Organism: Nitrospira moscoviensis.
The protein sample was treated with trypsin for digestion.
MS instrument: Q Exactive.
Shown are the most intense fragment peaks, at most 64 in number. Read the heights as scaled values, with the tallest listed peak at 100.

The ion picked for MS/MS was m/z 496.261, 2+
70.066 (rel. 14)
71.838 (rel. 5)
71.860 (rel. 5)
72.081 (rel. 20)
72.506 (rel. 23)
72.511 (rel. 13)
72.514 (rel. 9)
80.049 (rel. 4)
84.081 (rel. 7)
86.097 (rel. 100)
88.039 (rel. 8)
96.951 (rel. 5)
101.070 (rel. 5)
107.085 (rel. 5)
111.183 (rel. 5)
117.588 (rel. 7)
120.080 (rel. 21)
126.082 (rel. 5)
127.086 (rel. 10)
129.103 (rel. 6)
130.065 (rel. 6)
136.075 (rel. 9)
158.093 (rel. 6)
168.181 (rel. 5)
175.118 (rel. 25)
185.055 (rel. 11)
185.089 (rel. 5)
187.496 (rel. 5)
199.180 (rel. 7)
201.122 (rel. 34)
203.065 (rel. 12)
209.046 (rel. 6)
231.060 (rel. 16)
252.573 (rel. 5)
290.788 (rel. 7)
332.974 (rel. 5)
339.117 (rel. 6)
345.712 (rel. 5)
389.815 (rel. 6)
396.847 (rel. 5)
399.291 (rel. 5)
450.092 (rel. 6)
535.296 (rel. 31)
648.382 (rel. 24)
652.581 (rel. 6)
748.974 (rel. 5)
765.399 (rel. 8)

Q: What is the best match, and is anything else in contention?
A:
* DDLLNVFR (prob. 95%)

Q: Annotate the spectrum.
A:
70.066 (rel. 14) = unknown
71.838 (rel. 5) = unknown
71.860 (rel. 5) = unknown
72.081 (rel. 20) = immonium V
72.506 (rel. 23) = unknown
72.511 (rel. 13) = unknown
72.514 (rel. 9) = unknown
80.049 (rel. 4) = unknown
84.081 (rel. 7) = unknown
86.097 (rel. 100) = immonium L/I
88.039 (rel. 8) = a1+
96.951 (rel. 5) = unknown
101.070 (rel. 5) = unknown
107.085 (rel. 5) = unknown
111.183 (rel. 5) = unknown
117.588 (rel. 7) = unknown
120.080 (rel. 21) = immonium F
126.082 (rel. 5) = unknown
127.086 (rel. 10) = unknown
129.103 (rel. 6) = unknown
130.065 (rel. 6) = unknown
136.075 (rel. 9) = unknown
158.093 (rel. 6) = y1-NH3+
168.181 (rel. 5) = unknown
175.118 (rel. 25) = y1+
185.055 (rel. 11) = unknown
185.089 (rel. 5) = unknown
187.496 (rel. 5) = unknown
199.180 (rel. 7) = unknown
201.122 (rel. 34) = unknown
203.065 (rel. 12) = a2+
209.046 (rel. 6) = unknown
231.060 (rel. 16) = b2+
252.573 (rel. 5) = unknown
290.788 (rel. 7) = unknown
332.974 (rel. 5) = unknown
339.117 (rel. 6) = unknown
345.712 (rel. 5) = unknown
389.815 (rel. 6) = unknown
396.847 (rel. 5) = unknown
399.291 (rel. 5) = unknown
450.092 (rel. 6) = unknown
535.296 (rel. 31) = y4+
648.382 (rel. 24) = y5+
652.581 (rel. 6) = unknown
748.974 (rel. 5) = unknown
765.399 (rel. 8) = unknown

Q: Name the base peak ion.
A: Ion immonium L/I is the peak at m/z 86.097: the immonium ion of leucine or isoleucine.